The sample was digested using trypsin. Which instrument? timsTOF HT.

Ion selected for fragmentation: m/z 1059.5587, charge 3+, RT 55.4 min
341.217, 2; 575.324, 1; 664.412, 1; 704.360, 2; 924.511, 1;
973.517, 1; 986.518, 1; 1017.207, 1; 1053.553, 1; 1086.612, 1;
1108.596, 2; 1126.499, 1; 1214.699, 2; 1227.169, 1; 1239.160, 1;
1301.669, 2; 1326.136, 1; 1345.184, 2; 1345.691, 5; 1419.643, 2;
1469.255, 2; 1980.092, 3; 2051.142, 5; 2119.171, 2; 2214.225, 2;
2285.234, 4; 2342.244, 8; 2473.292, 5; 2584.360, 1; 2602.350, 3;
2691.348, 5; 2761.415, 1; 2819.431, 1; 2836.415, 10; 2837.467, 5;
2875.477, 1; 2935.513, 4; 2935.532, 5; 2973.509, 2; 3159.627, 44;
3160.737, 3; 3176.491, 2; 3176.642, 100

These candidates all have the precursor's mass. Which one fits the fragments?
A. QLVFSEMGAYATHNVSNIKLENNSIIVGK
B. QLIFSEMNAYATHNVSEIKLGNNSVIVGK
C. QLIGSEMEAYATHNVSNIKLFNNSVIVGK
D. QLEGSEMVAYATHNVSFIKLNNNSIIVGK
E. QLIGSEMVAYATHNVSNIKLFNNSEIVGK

A. How many b and y ions match? 20 for A, 5 for B, 3 for C, 3 for D and 3 for E.

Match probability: 0.99
Assignments: {"y9": 973.52, "y10 +L": 1086.61, "y11 +K": 1214.70, "y12(2+) +I": 664.41, "y18": 1980.09, "y19 +A": 2051.14, "y20 +Y": 2214.23, "y21 +A": 2285.23, "y22 +G": 2342.24, "y23 +M": 2473.29, "y24 +E": 2602.35, "y24(2+)": 1301.67, "y25(2+) +S": 1345.18, "y26 +F": 2836.42, "y27 +V": 2935.51, "b3 +QLV": 341.22, "b5 +FS": 575.32, "b6 +E": 704.36, "b25": 2761.42, "b27 +IV": 2973.51, "y24-H2O": 2584.36, "y26-NH3": 2819.43, "prec-H2O(3+)": 1053.55, "prec": 3176.64, "y25(2+) iso1": 1345.69}